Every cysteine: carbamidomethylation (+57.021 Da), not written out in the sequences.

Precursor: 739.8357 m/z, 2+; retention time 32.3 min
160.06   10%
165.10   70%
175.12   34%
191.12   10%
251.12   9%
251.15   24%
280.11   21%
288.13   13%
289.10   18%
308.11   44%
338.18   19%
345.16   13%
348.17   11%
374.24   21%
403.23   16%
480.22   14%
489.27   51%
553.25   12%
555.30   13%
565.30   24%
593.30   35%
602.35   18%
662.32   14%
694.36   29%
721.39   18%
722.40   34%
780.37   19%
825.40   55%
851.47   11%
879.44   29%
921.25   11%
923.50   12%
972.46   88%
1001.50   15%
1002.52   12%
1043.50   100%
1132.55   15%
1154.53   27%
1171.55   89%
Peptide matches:
  FCQAFMNELYR (99%)
Modifications: only the fixed ones
Elemental formula: C66H95N17O18S2
Calculated monoisotopic mass: 1477.6482 Da
Matched intensity: 49%
Cleavages seen: 7 of 10
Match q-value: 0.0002
Precursor neutral mass: 1477.657 Da
Residues the ladder does not order: F1-C2, N7-L9
Peak identities:
ion	m/z
y8	1043.50
y9	1171.55
y7	972.46
y6	825.40
b2	308.11
y1	175.12
y5	694.36
y9-NH3	1154.53
a2	280.11
y2	338.18
internal CQ	289.10

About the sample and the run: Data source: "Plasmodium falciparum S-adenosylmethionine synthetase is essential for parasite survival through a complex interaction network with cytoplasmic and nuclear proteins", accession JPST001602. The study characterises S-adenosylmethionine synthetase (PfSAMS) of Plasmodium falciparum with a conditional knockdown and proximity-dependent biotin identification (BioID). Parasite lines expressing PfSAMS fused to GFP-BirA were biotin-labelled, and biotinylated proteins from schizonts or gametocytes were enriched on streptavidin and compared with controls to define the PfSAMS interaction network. Sample details: organism: Plasmodium falciparum; strain: NF54; extract: streptavidin pull-down of biotinylated proteins; method: nanoLC-MS/MS Orbitrap Exploris 480 DDA positive mode. The digestion used trypsin. Dissociation method: HCD.